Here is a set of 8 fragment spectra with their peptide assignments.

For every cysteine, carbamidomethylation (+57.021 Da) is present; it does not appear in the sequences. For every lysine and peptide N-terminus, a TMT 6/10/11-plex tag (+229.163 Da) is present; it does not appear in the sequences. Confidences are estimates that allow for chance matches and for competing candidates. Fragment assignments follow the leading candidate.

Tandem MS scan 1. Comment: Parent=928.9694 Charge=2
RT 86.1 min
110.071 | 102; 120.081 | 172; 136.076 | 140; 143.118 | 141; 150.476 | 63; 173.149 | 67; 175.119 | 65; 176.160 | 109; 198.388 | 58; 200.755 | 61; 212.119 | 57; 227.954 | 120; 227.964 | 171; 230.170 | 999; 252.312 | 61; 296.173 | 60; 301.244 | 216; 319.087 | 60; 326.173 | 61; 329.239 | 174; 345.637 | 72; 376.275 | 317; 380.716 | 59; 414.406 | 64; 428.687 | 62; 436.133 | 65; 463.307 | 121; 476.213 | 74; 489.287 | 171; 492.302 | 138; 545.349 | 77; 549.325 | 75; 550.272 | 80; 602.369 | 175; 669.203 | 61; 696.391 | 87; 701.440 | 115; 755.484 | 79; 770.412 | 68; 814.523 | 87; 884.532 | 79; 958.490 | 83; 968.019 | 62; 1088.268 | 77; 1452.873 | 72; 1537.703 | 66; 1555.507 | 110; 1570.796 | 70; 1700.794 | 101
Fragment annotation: 376.28 [y1] | 463.31 [y2] | 770.41 [y4] | 329.24 [b1] | 492.30 [b2] | 549.33 [b3] | 696.39 [b4] | 958.49 [b6] | 301.24 [a1] | 120.08 [imm. F] | 136.08 [imm. Y] | 230.17 [intact tag]
Rank 1: VYGFFDECFSK
Posterior probability: 0.99

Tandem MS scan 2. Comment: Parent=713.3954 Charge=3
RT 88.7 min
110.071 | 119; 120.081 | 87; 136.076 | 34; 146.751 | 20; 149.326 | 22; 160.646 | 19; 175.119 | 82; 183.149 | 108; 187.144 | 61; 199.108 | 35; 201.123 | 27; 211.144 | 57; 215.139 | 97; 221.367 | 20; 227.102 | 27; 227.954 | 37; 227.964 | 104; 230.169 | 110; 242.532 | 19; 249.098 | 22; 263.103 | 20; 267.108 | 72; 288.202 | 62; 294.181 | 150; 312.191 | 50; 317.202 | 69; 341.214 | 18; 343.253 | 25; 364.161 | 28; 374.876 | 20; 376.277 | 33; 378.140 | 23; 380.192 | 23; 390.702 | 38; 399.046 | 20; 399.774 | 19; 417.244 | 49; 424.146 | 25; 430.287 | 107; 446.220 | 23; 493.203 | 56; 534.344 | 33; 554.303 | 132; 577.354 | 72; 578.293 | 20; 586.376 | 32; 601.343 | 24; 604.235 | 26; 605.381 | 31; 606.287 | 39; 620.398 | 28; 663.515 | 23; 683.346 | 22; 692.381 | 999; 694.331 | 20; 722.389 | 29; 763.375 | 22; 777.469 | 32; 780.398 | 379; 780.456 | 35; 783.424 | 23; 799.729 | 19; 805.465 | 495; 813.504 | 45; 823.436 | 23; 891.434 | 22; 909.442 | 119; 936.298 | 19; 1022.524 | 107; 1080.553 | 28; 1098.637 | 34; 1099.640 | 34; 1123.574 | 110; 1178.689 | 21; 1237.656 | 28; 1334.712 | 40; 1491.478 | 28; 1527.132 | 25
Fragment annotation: 175.12 [y1] | 288.20 [y2] | 417.24 [y3] | 554.30 [y4] | 683.35 [y5] | 780.40 [y6] | 390.70 [y6++] | 909.44 [y7] | 1022.52 [y8] | 1123.57 [y9] | 317.20 [b1] | 430.29 [b2] | 577.35 [b3] | 692.38 [b4] | 805.47 [b5] | 763.38 [y6-NH3] | 891.43 [y7-H2O] | 446.22 [y7-H2O++] | 1098.64 [b8-H2O] | 777.47 [a5] | 183.15 [LP-CO internal] | 187.14 [LT-CO internal] | 199.11 [EP-CO internal] | 211.14 [LP internal] | 215.14 [LT internal] | 227.10 [EP internal] | 249.10 [EH-H2O internal] | 263.10 [FD internal] | 267.11 [EH internal] | 294.18 [PLT-H2O internal] | 312.19 [PLT internal] | 364.16 [PEH internal] | 380.19 [HEL internal] | 493.20 [EPEH internal] | 606.29 [PEHEL internal] | 110.07 [imm. H] | 120.08 [imm. F] | 230.17 [intact tag] | 1099.64 [b8-H2O isotope]
Rank 1: SLFDLPLTIEPEHELR
Posterior probability: 0.99

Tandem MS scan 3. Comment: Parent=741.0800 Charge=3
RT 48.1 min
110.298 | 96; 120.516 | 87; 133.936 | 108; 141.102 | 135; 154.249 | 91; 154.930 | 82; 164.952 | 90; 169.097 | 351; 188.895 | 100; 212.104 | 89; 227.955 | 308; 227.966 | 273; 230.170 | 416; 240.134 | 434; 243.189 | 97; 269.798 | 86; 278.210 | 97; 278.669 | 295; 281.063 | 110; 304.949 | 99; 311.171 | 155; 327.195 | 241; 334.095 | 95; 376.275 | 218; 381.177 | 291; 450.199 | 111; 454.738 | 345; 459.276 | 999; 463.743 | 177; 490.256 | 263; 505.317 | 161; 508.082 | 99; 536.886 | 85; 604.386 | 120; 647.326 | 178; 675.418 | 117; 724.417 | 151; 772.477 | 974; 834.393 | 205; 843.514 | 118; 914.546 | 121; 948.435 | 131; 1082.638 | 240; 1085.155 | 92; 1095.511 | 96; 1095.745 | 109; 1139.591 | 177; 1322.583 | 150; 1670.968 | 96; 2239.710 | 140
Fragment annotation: 376.28 [y1] | 505.32 [y2] | 604.39 [y3] | 675.42 [y4] | 772.48 [y5] | 843.51 [y6] | 914.55 [y7] | 1082.64 [y9] | 459.28 [b3] | 724.42 [b6] | 1139.59 [b11] | 240.13 [AAP internal] | 311.17 [AAAP internal] | 381.18 [PPAD internal] | 230.17 [intact tag]
Rank 1: SAAPPADSAAAPAAAPAVEK
Posterior probability: 0.99

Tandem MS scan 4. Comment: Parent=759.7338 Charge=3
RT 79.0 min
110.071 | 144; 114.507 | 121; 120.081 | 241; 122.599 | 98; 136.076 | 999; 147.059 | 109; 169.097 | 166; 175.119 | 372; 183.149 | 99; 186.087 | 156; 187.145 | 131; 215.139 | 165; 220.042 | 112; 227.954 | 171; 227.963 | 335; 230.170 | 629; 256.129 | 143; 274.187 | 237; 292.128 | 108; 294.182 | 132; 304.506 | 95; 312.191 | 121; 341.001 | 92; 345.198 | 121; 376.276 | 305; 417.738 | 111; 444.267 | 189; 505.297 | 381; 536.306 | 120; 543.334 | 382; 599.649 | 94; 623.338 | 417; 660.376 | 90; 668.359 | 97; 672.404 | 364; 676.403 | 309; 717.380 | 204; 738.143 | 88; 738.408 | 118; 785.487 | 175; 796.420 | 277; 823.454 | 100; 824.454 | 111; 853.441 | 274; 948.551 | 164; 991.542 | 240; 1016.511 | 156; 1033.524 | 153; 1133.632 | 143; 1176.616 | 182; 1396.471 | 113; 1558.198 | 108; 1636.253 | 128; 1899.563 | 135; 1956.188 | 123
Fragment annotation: 175.12 [y1] | 274.19 [y2] | 672.40 [y6] | 785.49 [y7] | 948.55 [y8] | 1133.63 [y10] | 505.30 [b2] | 668.36 [b3] | 796.42 [b4] | 853.44 [b5] | 1016.51 [b6] | 120.08 [imm. F] | 136.08 [imm. Y] | 230.17 [intact tag]
Rank 1: FQYQGYQGQYIGLVEVR
Posterior probability: 0.99

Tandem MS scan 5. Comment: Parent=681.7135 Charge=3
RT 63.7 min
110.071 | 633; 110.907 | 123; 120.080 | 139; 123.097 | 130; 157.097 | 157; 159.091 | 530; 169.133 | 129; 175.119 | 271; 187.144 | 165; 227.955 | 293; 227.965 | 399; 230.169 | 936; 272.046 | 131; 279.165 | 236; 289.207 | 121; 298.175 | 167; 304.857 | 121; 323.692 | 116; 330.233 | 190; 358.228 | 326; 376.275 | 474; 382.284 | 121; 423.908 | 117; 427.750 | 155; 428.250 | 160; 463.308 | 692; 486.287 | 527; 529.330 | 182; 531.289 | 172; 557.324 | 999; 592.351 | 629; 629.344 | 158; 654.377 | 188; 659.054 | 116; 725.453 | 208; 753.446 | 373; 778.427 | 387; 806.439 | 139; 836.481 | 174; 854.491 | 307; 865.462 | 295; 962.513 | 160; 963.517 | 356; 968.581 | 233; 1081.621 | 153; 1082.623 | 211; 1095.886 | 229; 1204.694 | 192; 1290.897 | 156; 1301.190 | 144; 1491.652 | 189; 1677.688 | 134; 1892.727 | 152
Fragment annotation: 376.28 [y1] | 463.31 [y2] | 592.35 [y3] | 778.43 [y4] | 865.46 [y5] | 962.51 [y6] | 358.23 [b1] | 486.29 [b2] | 557.32 [b3] | 654.38 [b4] | 753.45 [b5] | 854.49 [b6] | 1081.62 [b8] | 836.48 [b6-H2O] | 330.23 [a1] | 529.33 [a3] | 725.45 [a5] | 298.18 [PVT internal] | 428.25 [VTLN internal] | 159.09 [imm. W] | 230.17 [intact tag]
Rank 1: QQAPVTLNPSWESK
Posterior probability: 0.99

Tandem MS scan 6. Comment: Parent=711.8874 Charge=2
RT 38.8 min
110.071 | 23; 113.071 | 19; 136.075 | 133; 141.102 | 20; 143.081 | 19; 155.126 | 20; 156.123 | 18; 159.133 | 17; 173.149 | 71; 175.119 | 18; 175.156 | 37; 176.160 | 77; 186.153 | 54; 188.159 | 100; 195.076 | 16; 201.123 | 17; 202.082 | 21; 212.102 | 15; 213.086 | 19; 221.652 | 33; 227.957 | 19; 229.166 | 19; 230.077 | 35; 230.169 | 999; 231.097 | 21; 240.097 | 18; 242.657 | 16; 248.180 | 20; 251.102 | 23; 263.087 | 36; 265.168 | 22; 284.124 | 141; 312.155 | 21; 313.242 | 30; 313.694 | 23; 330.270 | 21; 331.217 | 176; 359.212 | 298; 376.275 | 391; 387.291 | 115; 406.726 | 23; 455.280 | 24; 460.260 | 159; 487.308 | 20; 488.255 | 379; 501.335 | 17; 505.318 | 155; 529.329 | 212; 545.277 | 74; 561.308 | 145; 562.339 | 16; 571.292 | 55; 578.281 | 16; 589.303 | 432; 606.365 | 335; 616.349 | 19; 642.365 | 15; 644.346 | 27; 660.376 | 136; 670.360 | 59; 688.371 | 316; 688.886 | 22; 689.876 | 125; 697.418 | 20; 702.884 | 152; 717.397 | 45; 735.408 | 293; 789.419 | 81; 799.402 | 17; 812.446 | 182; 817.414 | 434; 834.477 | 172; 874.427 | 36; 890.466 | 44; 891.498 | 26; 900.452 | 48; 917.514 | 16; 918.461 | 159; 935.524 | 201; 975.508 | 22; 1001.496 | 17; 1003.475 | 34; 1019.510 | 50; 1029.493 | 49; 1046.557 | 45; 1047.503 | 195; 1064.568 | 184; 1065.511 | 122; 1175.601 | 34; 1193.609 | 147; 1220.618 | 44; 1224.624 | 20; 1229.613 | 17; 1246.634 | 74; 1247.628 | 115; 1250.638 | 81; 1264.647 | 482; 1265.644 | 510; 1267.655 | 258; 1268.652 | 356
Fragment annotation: 376.28 [y1] | 505.32 [y2] | 606.37 [y3] | 735.41 [y4] | 834.48 [y5] | 935.52 [y6] | 1064.57 [y7] | 359.21 [b1] | 488.26 [b2] | 589.30 [b3] | 688.37 [b4] | 817.41 [b5] | 918.46 [b6] | 1047.50 [b7] | 487.31 [y2-H2O] | 717.40 [y4-H2O] | 917.51 [y6-H2O] | 1046.56 [y7-H2O] | 571.29 [b3-H2O] | 670.36 [b4-H2O] | 799.40 [b5-H2O] | 900.45 [b6-H2O] | 1029.49 [b7-H2O] | 331.22 [a1] | 460.26 [a2] | 561.31 [a3] | 660.38 [a4] | 789.42 [a5] | 890.47 [a6] | 1019.51 [a7] | 702.88 [prec-H2O++] | 201.12 [TV internal] | 213.09 [ET-H2O internal] | 231.10 [ET internal] | 230.17 [intact tag]
Rank 1: EETVETEK
Posterior probability: 0.99

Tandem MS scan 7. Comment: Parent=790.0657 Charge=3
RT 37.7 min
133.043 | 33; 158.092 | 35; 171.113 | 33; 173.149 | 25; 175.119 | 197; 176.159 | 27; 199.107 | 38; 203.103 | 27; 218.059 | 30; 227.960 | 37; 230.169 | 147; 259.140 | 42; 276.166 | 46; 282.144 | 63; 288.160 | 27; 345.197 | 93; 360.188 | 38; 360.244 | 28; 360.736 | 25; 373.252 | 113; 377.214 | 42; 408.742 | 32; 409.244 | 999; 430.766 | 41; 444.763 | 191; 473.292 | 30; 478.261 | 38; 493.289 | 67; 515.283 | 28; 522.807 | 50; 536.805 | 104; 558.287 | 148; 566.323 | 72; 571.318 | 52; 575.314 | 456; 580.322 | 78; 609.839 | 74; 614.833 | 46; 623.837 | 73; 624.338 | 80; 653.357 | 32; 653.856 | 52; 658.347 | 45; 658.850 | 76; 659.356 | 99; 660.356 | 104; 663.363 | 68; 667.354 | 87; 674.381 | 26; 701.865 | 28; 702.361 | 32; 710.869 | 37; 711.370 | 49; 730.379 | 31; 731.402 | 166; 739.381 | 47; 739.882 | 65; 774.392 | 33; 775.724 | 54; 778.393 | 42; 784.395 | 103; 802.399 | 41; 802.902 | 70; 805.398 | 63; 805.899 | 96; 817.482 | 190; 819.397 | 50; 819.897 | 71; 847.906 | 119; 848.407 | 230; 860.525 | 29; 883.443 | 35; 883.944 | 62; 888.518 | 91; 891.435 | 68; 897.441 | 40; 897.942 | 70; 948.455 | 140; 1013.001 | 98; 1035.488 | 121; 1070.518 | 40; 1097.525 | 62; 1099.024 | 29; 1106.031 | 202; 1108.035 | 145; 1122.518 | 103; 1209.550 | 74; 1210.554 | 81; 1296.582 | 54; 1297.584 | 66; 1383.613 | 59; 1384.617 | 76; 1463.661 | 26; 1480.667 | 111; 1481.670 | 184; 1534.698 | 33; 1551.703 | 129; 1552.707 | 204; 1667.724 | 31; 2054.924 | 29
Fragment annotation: 175.12 [y1] | 276.17 [y2] | 377.21 [y3] | 478.26 [y4] | 575.31 [y5] | 288.16 [y5++] | 674.38 [y6] | 731.40 [y7] | 891.44 [y8] | 948.46 [y9] | 1035.49 [y10] | 1122.52 [y11] | 1209.55 [y12] | 1296.58 [y13] | 1383.61 [y14] | 1480.67 [y15] | 1551.70 [y16] | 345.20 [b1] | 817.48 [b3] | 409.24 [b3++] | 888.52 [b4] | 444.76 [b4++] | 493.29 [b5++] | 536.81 [b6++] | 580.32 [b7++] | 623.84 [b8++] | 667.35 [b9++] | 710.87 [b10++] | 739.38 [b11++] | 819.40 [b12++] | 847.91 [b13++] | 897.44 [b14++] | 158.09 [y1-NH3] | 259.14 [y2-NH3] | 360.19 [y3-NH3] | 558.29 [y5-NH3] | 571.32 [b7-H2O++] | 614.83 [b8-H2O++] | 658.35 [b9-H2O++] | 701.87 [b10-H2O++] | 702.36 [b10-NH3++] | 730.38 [b11-H2O++] | 860.53 [a4] | 784.40 [prec-NH3+++] | 171.11 [PT-CO internal] | 199.11 [PT internal] | 203.10 [TT internal] | 218.06 [GC internal] | 473.29 [KD internal] | 133.04 [imm. C(cam)] | 230.17 [intact tag] | 624.34 [b8++ isotope] | 711.37 [b10++ isotope] | 739.88 [b11++ isotope] | 819.90 [b12++ isotope] | 848.41 [b13++ isotope] | 897.94 [b14++ isotope] | 1210.55 [y12 isotope] | 1297.58 [y13 isotope] | 1384.62 [y14 isotope] | 1481.67 [y15 isotope] | 1552.71 [y16 isotope]
Rank 1: DKDAPSSSSSGCGVPTTTR
Posterior probability: 0.99

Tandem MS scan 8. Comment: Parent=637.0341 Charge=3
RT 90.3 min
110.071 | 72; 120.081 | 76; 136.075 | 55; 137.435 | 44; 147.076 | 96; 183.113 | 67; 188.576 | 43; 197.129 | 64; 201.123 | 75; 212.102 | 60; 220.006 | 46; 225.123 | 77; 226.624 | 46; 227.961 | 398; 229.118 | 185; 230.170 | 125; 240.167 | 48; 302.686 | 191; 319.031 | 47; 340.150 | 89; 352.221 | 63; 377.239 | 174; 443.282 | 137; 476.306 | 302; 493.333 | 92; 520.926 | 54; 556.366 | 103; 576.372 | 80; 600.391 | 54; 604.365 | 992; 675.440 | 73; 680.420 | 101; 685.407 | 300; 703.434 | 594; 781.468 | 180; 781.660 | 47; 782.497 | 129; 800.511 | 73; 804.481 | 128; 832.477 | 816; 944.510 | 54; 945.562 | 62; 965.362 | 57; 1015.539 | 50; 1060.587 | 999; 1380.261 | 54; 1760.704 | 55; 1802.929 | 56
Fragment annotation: 680.42 [y6] | 781.47 [y7] | 443.28 [b2] | 556.37 [b3] | 685.41 [b4] | 944.51 [b6] | 1015.54 [b7] | 110.07 [imm. H] | 230.17 [intact tag]
Rank 1: NVIEMQAITALAHLR
Posterior probability: 0.90

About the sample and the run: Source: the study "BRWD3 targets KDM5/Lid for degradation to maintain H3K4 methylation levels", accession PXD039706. Source organism: Drosophila melanogaster. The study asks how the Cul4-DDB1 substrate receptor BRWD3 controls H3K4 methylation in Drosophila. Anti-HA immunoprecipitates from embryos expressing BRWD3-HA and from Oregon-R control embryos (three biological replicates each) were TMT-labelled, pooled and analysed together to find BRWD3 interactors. Proteolysis: trypsin. Fragmentation was carried out by HCD, with Orbitrap Fusion as the instrument.